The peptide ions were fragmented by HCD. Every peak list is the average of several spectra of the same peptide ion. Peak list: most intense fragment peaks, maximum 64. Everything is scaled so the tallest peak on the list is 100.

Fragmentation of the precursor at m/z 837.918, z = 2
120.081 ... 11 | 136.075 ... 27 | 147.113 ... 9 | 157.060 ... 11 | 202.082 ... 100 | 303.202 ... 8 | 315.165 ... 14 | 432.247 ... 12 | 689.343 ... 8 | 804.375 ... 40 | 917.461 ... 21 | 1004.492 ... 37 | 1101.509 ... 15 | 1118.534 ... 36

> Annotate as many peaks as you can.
[(147.113, "y(1) +K"), (303.202, "y(3) +GV"), (432.247, "y(4) +E"), (689.343, "y(6) +EQ"), (804.375, "y(7) +D"), (917.461, "y(8) +L"), (1004.492, "y(9) +S"), (1118.534, "y(10) +N"), (1101.509, "y(10)-NH3"), (202.082, "int. SN"), (315.165, "int. SNL")]

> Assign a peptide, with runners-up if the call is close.
NKSNLNSLDEQEGVK, probability 99%

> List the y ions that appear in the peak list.
y1, y3, y4, y6, y7, y8, y9 and y10.

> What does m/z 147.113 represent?
Peak m/z 147.113 -> y(1): the last residue (K), charge 1+.

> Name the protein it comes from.
Gamma-glutamylcyclotransferase (GGCT, O75223), residues 87 to 101.